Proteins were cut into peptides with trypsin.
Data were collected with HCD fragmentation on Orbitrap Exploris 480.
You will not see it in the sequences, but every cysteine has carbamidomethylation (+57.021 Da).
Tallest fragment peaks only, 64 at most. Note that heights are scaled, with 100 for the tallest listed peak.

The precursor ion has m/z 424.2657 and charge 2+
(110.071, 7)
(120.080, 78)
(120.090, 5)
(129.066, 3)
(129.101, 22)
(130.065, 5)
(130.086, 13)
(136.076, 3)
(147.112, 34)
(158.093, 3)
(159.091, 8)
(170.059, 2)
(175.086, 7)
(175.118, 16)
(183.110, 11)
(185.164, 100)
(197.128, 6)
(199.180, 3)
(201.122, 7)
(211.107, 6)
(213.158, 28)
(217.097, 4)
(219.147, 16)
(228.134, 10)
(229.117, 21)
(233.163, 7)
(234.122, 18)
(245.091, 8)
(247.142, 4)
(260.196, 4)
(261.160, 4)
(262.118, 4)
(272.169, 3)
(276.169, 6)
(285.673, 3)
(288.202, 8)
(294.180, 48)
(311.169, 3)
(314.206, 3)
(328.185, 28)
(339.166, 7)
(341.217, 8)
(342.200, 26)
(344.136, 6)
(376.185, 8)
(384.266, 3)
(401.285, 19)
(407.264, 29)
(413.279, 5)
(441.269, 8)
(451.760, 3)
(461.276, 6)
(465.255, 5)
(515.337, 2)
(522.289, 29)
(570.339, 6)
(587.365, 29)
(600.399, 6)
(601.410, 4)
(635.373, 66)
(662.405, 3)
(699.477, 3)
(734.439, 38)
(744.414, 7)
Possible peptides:
- IVLDLFK - 0.50
- IVLDIFK - 0.50
Mass alone cannot separate the I and L versions.
Precursor neutral mass: 846.517 Da
Labelled peaks, taking the likeliest candidate:
y1: 147.112
y2: 294.180
y3: 407.264
y4: 522.289
y5: 635.373
y6: 734.439
b2: 213.158
b4: 441.269
y1-H2O: 129.101
y1-NH3: 130.086
y2-H2O: 276.169
a2: 185.164
int. LD-CO: 201.122
int. LD: 229.117
int. LF-CO: 233.163
int. LF: 261.160
int. VLD: 328.185
int. LDL: 342.200
int. DLF: 376.185
imm F: 120.080